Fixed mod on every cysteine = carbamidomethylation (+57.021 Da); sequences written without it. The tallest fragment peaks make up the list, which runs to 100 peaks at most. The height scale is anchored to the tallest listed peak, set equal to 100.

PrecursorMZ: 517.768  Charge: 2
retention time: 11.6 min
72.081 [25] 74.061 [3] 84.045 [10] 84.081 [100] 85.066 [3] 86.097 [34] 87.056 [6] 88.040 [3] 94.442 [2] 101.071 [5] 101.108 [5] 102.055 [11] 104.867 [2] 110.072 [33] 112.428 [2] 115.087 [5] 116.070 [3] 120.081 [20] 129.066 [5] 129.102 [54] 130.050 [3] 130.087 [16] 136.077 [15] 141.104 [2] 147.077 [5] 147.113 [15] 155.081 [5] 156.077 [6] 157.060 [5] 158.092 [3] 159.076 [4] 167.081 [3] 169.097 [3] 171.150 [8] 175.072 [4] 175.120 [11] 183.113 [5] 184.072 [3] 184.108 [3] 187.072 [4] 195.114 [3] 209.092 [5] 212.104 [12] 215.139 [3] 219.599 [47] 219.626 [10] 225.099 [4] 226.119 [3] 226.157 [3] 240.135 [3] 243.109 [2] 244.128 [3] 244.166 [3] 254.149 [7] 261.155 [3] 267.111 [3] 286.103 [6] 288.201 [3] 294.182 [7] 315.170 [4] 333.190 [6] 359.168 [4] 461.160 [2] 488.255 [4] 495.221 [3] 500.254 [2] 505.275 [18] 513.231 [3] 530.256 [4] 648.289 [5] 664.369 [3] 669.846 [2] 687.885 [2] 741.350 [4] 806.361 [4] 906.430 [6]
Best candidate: KGESQPNFK (confidence 99%)
Mods: none | Molecular formula: C45H71N13O15 | Monoisotopic mass: 1033.5193 Da | Explained intensity: 45% | From protein: Nuclear protein localization protein 4, putative (PF3D7_0507700, Q8I426) | Location: 171-179
Ions assigned: immonium K-NH3 at 84.081, y(1)-H2O at 129.102, immonium F at 120.081, y(4) at 505.275, y(1)-NH3 at 130.087, y(1) at 147.113, immonium E at 102.055, immonium E-H2O at 84.045, y(2) at 294.182, y(8) at 906.430, immonium N at 87.056, a(1) at 101.108, immonium Q at 101.071, y(4)-NH3 at 488.255, b(7) at 741.350, b(5) at 530.256, b(3) at 315.170, b(5)-NH3 at 513.231, b(2)-NH3 at 169.097

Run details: Sample: Plasmodium falciparum 3D7. Sample details: genotype: episomal PfRbx1-myc expression; treatment: Myc-Trap immunoprecipitation; extract: anti-Myc immunoprecipitate eluate. For digestion, trypsin was used. MS/MS on Q Exactive HF, fragmentation by HCD.